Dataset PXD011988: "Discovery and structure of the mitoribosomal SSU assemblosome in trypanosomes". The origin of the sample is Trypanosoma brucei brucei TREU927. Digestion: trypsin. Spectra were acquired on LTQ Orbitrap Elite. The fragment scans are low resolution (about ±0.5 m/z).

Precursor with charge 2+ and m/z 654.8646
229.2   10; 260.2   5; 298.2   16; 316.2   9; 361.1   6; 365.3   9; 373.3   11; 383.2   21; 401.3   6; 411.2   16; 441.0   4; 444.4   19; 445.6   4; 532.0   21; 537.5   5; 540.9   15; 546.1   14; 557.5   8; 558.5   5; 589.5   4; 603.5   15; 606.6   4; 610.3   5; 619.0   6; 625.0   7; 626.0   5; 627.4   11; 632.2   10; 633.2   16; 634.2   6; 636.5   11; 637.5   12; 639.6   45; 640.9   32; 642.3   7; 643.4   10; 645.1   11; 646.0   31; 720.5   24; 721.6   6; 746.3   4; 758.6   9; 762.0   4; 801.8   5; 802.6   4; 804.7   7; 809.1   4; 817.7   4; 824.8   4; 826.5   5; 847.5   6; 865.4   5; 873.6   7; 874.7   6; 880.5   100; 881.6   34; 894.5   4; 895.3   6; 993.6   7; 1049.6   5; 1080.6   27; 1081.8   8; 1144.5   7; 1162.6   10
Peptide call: LDSIC(+57.02)YLALIK
Confidence: 99%
Theoretical neutral mass: 1307.7159 Da
Bonds covered: 9 of 10
Species: Trypanosoma brucei
Measured neutral mass: 1307.715 Da
Fragment matches: y2 = 260.2; y3 = 373.3; y4 = 444.4; y5 = 557.5; y6 = 720.5; y7 = 880.5; y8 = 993.6; y9 = 1080.6; y9(2+) = 540.9; b2 = 229.2; b3 = 316.2; b7 = 865.4; b9 = 1049.6; b10 = 1162.6; y9-18(2+) = 532.0; b3-18 = 298.2; b4-18 = 411.2; b7-18 = 847.5; a4 = 401.3; parent-18(2+) = 646.0; y4+i = 445.6; y6+i = 721.6; y7+i = 881.6; y9+i = 1081.8